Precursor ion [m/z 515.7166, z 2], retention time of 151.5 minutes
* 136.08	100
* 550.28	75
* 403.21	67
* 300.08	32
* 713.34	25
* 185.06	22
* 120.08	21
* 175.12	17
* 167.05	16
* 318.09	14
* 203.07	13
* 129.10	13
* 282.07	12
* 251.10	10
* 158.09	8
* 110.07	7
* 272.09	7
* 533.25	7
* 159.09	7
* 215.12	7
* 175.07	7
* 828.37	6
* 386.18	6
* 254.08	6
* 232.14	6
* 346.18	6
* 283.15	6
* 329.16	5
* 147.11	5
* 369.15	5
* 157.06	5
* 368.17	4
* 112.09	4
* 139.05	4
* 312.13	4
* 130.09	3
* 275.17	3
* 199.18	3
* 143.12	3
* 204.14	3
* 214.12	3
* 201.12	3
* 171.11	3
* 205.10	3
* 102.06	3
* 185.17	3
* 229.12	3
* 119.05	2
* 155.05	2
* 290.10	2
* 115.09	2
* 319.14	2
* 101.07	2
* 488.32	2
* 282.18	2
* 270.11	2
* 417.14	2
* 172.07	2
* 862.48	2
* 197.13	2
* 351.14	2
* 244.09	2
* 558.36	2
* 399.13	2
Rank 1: [Formyl]-SSDYFGNGR (confidence 0.75); or SS[Formyl]DYFGNGR (confidence 0.10); or S[Formyl]SDYFGNGR (confidence 0.05)
Measured neutral mass: 1029.419 Da
Ions assigned under the best match:
* 136.08	100 = Imm-Y
* 550.28	75 = y5
* 403.21	67 = y4
* 300.08	32 = b3-H2O
* 713.34	25 = y6
* 185.06	22 = b2-H2O
* 120.08	21 = Imm-F
* 175.12	17 = y1
* 167.05	16 = unknown
* 318.09	14 = b3
* 203.07	13 = b2
* 129.10	13 = unknown
* 282.07	12 = unknown
* 251.10	10 = unknown
* 158.09	8 = y1-NH3
* 110.07	7 = unknown
* 272.09	7 = unknown
* 533.25	7 = y5-NH3
* 159.09	7 = unknown
* 215.12	7 = y2-NH3
* 175.07	7 = a2
* 828.37	6 = y7
* 386.18	6 = y4-NH3
* 254.08	6 = unknown
* 232.14	6 = y2
* 346.18	6 = y3
* 283.15	6 = unknown
* 329.16	5 = y3-NH3
* 147.11	5 = unknown
* 369.15	5 = unknown
* 157.06	5 = unknown
* 368.17	4 = unknown
* 112.09	4 = Imm-R-NH3
* 139.05	4 = unknown
* 312.13	4 = unknown
* 130.09	3 = unknown
* 275.17	3 = unknown
* 199.18	3 = unknown
* 143.12	3 = unknown
* 204.14	3 = unknown
* 214.12	3 = unknown
* 201.12	3 = unknown
* 171.11	3 = unknown
* 205.10	3 = internal FG
* 102.06	3 = unknown
* 185.17	3 = unknown
* 229.12	3 = unknown
* 119.05	2 = unknown
* 155.05	2 = unknown
* 290.10	2 = a3
* 115.09	2 = unknown
* 319.14	2 = internal FGN
* 101.07	2 = unknown
* 488.32	2 = unknown
* 282.18	2 = unknown
* 270.11	2 = unknown
* 417.14	2 = unknown
* 172.07	2 = internal GN
* 862.48	2 = unknown
* 197.13	2 = unknown
* 351.14	2 = unknown
* 244.09	2 = unknown
* 558.36	2 = unknown
* 399.13	2 = unknown

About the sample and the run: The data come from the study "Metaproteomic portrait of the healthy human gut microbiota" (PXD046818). Sample details: organism: human gut metagenome; material: feces; clinical group: healthy. Digestion: trypsin. The fragmentation method was HCD, and the measurements were made on orbitrap.